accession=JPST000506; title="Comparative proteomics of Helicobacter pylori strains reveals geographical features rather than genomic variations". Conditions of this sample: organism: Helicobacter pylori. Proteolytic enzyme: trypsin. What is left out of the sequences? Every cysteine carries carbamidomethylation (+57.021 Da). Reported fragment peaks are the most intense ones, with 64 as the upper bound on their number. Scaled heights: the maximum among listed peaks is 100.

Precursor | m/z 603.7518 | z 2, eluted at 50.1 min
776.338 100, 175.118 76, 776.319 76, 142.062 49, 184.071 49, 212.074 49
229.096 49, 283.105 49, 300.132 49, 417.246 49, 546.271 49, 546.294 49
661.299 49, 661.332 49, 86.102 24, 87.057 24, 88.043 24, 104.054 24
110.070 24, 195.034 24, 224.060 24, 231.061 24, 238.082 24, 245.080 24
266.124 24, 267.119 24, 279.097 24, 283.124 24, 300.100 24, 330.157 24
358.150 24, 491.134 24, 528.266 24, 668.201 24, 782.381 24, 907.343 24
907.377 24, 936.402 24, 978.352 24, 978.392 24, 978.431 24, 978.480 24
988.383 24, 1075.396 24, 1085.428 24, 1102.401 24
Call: NNAMDDELER
Chance of being right: 0.99
Other contenders: none in contention
PTMs: none; Molecular formula: C46H75N15O21S; Monoisotopic mass: 1205.4983 Da; Matched intensity: 45%; Bond coverage: 7 of 9; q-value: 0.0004; Protein match: Serine--tRNA ligase (serS, P56458); Protein positions: 22-31; Species: Helicobacter pylori; Precursor neutral mass: 1205.489 Da; Residues the ladder does not order: L8-E9
Peak identities:
776.338 100 y6, 175.118 76 y1, 776.319 76 unassigned, 142.062 49 unassigned, 184.071 49 unassigned, 212.074 49 b2-17
229.096 49 b2, 283.105 49 b3-17, 300.132 49 b3, 417.246 49 y3, 546.271 49 unassigned, 546.294 49 y4
661.299 49 y5, 661.332 49 unassigned, 86.102 24 unassigned, 87.057 24 a1, 88.043 24 unassigned, 104.054 24 immonium M
110.070 24 unassigned, 195.034 24 unassigned, 224.060 24 unassigned, 231.061 24 int. DD, 238.082 24 unassigned, 245.080 24 int. DE
266.124 24 unassigned, 267.119 24 unassigned, 279.097 24 unassigned, 283.124 24 unassigned, 300.100 24 unassigned, 330.157 24 unassigned
358.150 24 unassigned, 491.134 24 unassigned, 528.266 24 y4-18, 668.201 24 unassigned, 782.381 24 unassigned, 907.343 24 unassigned
907.377 24 y7, 936.402 24 unassigned, 978.352 24 unassigned, 978.392 24 unassigned, 978.431 24 y8, 978.480 24 unassigned
988.383 24 unassigned, 1075.396 24 y9-17, 1085.428 24 unassigned, 1102.401 24 unassigned